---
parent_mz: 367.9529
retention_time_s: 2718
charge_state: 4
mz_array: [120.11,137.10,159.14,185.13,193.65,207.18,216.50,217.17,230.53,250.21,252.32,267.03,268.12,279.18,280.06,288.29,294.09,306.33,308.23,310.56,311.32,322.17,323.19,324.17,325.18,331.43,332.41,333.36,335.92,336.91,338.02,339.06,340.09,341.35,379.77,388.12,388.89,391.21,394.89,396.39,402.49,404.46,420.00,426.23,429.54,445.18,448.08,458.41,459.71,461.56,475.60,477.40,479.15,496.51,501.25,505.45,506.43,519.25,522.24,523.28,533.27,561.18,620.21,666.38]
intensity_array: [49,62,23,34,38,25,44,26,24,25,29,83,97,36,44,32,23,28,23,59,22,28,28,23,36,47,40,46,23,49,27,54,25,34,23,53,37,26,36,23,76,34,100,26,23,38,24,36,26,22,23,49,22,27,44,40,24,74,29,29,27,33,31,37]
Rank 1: GK(+8)EHDDIFDK(+8)LK(+8)
Estimated confidence: 0.99
Other contenders: none in contention
PTMs: a heavy SILAC label on K2, a heavy SILAC label on K10 and a heavy SILAC label on K12
Calculated monoisotopic mass: 1467.7784 Da
Mass error: +2.8 ppm
Bonds covered: 6 of 11
Species: Homo sapiens
Neutral mass: 1467.782 Da
Residues the ladder does not order: G1-H4, D6-I7, L11-K12
Explained peaks: 268.12: y2; 404.46: y3; 519.25: y4; 666.38: y5; 448.08: y7(2+); 505.45: y8(2+); 230.53: b4(2+); 288.29: b5(2+); 402.49: b7(2+); 475.60: b8(2+); 533.27: b9(2+); 250.21: y2-H2O; 120.11: immonium F

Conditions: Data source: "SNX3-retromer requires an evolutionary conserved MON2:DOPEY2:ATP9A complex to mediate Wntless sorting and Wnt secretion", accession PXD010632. Material from Homo sapiens was analysed. SILAC-labelled (light/medium/heavy) RPE-1 cells lysed in NP40 buffer; GFP nanotrap immunoisolation; pooled beads eluted in LDS buffer; SDS-PAGE separation; LC-MS/MS on LTQ Orbitrap Velos. The sample: strain: RPE-1; material: cell lysate; extract: GFP nanotrap immunoprecipitation; silac channels: GFP (light), GFP-SNX3 (medium), GFP-SNX12 (heavy). enzyme=trypsin. The measurements used LTQ Orbitrap Velos as the mass spectrometer and CID for fragmentation. Low-resolution MS/MS; allow 0.5 m/z on fragment masses.